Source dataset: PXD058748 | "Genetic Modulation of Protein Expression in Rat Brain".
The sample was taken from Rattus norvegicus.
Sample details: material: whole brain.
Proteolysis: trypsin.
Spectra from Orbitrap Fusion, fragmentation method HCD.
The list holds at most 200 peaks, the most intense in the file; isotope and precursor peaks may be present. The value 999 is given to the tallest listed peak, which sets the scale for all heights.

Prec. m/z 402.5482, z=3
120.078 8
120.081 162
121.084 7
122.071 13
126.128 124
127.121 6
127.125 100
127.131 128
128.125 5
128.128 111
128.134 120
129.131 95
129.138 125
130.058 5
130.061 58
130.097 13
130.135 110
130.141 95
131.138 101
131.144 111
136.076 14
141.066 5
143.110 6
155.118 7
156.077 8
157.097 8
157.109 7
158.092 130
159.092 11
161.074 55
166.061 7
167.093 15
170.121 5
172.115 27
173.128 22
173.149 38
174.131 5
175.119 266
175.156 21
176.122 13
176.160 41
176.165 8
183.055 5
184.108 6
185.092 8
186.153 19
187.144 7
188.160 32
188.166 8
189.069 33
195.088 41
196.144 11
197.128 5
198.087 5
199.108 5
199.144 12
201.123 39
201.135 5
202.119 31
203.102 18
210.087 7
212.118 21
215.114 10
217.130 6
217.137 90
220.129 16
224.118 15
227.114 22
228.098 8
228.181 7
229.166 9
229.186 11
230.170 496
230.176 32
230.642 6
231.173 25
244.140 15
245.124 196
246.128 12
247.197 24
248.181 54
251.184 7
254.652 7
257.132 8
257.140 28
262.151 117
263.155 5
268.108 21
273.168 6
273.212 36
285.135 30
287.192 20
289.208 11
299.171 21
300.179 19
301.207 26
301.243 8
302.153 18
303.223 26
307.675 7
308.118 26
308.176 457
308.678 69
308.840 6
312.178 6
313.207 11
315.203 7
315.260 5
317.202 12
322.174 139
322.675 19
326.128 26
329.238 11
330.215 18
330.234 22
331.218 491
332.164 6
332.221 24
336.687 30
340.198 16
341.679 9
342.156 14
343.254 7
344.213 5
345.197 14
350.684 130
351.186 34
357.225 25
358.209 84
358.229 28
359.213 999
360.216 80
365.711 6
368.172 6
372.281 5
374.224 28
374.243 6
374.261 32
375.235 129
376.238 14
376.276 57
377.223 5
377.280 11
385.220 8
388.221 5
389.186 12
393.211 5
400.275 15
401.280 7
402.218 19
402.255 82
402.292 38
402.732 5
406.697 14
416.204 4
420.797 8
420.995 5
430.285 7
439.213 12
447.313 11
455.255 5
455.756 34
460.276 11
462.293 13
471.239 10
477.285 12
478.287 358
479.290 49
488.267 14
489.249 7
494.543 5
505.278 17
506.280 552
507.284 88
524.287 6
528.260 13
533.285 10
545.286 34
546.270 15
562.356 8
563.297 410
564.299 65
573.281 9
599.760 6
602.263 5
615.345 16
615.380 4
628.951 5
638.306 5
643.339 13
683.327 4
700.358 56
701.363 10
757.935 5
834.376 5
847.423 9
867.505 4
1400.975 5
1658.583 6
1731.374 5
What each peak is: 175.12 y1; 262.15 y2; 375.24 y3; 563.30 y5; 847.42 y7; 359.21 b1; 506.28 b2; 643.34 b3; 322.17 b3++; 700.36 b4; 350.68 b4++; 416.20 b5++; 157.11 y1-H2O; 158.09 y1-NH3; 244.14 y2-H2O; 245.12 y2-NH3; 357.23 y3-H2O; 358.21 y3-NH3; 489.25 y4-NH3; 545.29 y5-H2O; 546.27 y5-NH3; 683.33 y6-NH3; 488.27 b2-H2O; 341.68 b4-H2O++; 331.22 a1; 478.29 a2; 615.35 a3; 161.07 internal GM-CO; 167.09 internal HG-CO; 173.13 internal IS-CO; 189.07 internal GM; 195.09 internal HG; 201.12 internal IS; 257.14 internal FH-CO; 285.14 internal FH; 302.15 internal GMI; 326.13 internal HGM; 332.16 internal MIS; 342.16 internal FHG; 389.19 internal GMIS; 439.21 internal HGMI; 120.08 imm(F); 230.17 cleaved tag; 126.13 tag reporter; 127.12 tag reporter; 127.13 tag reporter; 127.13 tag reporter; 128.13 tag reporter; 128.13 tag reporter; 128.13 tag reporter; 129.13 tag reporter; 129.14 tag reporter; 130.14 tag reporter; 130.14 tag reporter; 131.14 tag reporter; 131.14 tag reporter; 121.08 imm(F) isotope; 174.13 internal IS-CO isotope; 176.12 y1 isotope; 231.17 cleaved tag isotope; 246.13 y2-NH3 isotope; 263.16 y2 isotope; 322.68 b3++ isotope; 332.22 a1 isotope; 351.19 b4++ isotope; 360.22 b1 isotope; 376.24 y3 isotope; 479.29 a2 isotope; 507.28 b2 isotope; 564.30 y5 isotope; 701.36 b4 isotope
Call: [+229.1629]-EFHGMISR (prob. 99%)
Molecular formula: C50[13C]4H85N14[15N]O14S; Bond coverage: 7 of 7; Observed mass: 1204.623 Da; Residues the ladder does not order: none